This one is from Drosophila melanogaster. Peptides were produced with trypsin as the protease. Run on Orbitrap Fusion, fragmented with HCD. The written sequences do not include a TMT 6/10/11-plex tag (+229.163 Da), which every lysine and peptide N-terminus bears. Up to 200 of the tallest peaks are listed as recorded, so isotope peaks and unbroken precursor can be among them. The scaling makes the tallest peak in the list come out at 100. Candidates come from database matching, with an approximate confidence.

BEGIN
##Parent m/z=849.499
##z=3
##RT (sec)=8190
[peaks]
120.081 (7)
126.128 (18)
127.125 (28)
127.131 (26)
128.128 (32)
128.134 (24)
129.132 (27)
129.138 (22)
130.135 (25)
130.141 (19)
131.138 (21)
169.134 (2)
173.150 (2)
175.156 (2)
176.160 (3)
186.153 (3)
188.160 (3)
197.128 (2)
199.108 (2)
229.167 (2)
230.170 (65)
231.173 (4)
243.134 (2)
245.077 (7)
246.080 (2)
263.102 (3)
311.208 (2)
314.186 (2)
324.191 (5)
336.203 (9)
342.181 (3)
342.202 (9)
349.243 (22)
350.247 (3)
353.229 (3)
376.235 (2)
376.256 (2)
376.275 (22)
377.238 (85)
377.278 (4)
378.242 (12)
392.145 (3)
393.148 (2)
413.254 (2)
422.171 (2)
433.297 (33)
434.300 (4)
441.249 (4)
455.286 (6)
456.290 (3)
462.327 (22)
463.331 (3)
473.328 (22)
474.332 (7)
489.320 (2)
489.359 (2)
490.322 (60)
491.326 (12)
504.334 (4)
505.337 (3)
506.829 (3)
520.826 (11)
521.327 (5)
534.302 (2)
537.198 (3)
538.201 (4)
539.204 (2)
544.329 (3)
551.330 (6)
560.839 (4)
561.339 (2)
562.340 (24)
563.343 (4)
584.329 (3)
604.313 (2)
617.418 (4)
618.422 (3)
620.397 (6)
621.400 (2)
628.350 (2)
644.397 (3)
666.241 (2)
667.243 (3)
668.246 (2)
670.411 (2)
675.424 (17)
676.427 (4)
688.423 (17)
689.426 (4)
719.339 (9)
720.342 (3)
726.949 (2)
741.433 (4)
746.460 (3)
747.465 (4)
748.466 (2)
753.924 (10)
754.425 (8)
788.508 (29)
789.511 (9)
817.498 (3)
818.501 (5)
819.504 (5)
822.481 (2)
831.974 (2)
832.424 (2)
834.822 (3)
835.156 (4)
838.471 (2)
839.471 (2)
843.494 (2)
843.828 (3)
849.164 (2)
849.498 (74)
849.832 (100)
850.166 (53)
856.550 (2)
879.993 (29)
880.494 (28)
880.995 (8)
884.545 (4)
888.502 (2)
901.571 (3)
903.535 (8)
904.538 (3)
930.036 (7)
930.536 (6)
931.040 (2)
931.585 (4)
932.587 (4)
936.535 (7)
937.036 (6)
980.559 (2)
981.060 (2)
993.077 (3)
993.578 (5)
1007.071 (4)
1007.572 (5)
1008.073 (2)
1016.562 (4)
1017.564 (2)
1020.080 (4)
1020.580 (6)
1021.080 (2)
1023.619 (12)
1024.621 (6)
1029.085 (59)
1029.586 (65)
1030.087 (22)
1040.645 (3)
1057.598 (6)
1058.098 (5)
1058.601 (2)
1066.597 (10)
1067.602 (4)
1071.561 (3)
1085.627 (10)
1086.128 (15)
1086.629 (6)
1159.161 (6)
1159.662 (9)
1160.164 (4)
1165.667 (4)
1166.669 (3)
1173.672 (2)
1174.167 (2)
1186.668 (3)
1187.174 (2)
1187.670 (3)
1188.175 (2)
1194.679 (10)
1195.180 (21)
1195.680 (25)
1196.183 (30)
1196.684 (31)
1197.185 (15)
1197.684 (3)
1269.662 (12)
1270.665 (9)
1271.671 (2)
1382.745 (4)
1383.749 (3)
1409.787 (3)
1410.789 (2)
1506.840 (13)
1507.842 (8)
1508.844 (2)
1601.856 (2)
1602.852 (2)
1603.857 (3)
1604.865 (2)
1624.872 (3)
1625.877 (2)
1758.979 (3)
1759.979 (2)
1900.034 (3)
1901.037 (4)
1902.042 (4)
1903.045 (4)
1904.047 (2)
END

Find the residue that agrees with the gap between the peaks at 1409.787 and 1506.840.
The difference is 97.053, which corresponds to proline (P), residue mass 97.053.

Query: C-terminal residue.
Residue: lysine (K).

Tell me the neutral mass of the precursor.
Using (m/z − 1.00728) × 3, the mass is 2545.475 Da.

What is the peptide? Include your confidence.
FIPTPVRPPFVYDIIEGK (prob. 99%)

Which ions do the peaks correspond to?
376.275: y1 +K
433.297: y2 +G
562.340: y3 +E
675.424: y4 +I
788.508: y5 +I
903.535: y6 +D
1066.597: y7 +Y
1165.667: y8 +V
1409.787: y10 +PF
1506.840: y11 +P
753.924: y11(2+)
831.974: y12(2+) +R
930.036: y14(2+) +PV
980.559: y15(2+) +T
1029.085: y16(2+) +P
1085.627: y17(2+) +I
377.238: b1 +F
490.322: b2 +I
688.423: b4 +PT
884.545: b6 +PV
1040.645: b7 +R
520.826: b7(2+)
822.481: b12(2+)
1758.979: b13 +D
879.993: b13(2+)
936.535: b14(2+) +I
993.077: b15(2+) +I
1057.598: b16(2+) +E
544.329: y3-H2O
1020.080: y16-H2O(2+)
1020.580: y16-NH3(2+)
670.411: b4-H2O
1023.619: b7-NH3
560.839: b8-NH3(2+)
349.243: a1
462.327: a2
856.550: a6
843.494: precursor-H2O(3+)
849.498: precursor(3+)
169.134: internal PV-CO
197.128: internal PV
199.108: internal PT
243.134: internal IE
342.181: internal PPF
342.202: internal DII
353.229: internal PVR
441.249: internal PPFV
551.330: internal PTPVR
604.313: internal PPFVY
719.339: internal PPFVYD
120.081: imm. F
230.170: intact tag
126.128: tag reporter
127.125: tag reporter
127.131: tag reporter
128.128: tag reporter
128.134: tag reporter
129.132: tag reporter
129.138: tag reporter
130.135: tag reporter
130.141: tag reporter
131.138: tag reporter
231.173: intact tag+i
350.247: a1+i
377.278: y1+i
378.242: b1+i
434.300: y2+i
463.331: a2+i
491.326: b2+i
521.327: b7(2+)+i
561.339: b8-NH3(2+)+i
563.343: y3+i
676.427: y4+i
689.426: b4+i
720.342: internal PPFVYD+i
754.425: y11(2+)+i
789.511: y5+i
843.828: precursor-H2O(3+)+i
849.832: precursor(3+)+i
850.166: precursor(3+)+2i
880.494: b13(2+)+i
880.995: b13(2+)+2i
904.538: y6+i
930.536: y14(2+)+i
931.040: y14(2+)+2i
937.036: b14(2+)+i
981.060: y15(2+)+i
993.578: b15(2+)+i
1021.080: y16-NH3(2+)+i
1024.621: b7-NH3+i
1029.586: y16(2+)+i
1030.087: y16(2+)+2i
1058.098: b16(2+)+i
1058.601: b16(2+)+2i
1067.602: y7+i
1086.128: y17(2+)+i
1086.629: y17(2+)+2i
1166.669: y8+i
1410.789: y10+i
1507.842: y11+i
1508.844: y11+2i
1759.979: b13+i